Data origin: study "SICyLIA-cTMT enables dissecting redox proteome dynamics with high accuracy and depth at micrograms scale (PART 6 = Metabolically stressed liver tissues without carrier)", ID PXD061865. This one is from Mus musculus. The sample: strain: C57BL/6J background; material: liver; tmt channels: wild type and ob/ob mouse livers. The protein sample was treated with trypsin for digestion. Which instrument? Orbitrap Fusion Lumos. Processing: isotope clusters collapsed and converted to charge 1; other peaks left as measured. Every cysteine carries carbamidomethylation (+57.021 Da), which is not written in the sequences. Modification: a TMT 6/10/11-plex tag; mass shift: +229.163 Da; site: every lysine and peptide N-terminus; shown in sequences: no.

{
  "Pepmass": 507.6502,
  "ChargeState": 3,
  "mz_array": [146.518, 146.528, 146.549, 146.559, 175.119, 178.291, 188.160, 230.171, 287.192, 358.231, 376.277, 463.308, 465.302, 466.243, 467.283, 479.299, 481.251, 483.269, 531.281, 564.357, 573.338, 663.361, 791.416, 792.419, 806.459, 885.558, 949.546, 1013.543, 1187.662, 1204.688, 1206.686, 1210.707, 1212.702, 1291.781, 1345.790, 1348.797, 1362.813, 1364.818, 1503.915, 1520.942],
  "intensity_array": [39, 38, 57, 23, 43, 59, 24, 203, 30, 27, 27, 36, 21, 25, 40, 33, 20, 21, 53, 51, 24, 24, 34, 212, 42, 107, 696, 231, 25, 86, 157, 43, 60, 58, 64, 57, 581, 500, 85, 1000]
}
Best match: QKNQTSK (prob. 0.90)
Modifications: only the fixed ones; Theoretical neutral mass: 1519.9291 Da; Share of listed intensity explained: 29%; Protein match: Tropomodulin-3 (Tmod3, Q9JHJ0); Observed mass: 1519.929 Da; Order not fixed by the main ion series: N3-Q4
Peak assignments: y1 at 376.277, y2 at 463.308, y3 at 564.357, y5 at 806.459, b1 at 358.231, b4++ at 479.299, b6++ at 573.338, p at 1520.942, whole tag at 230.171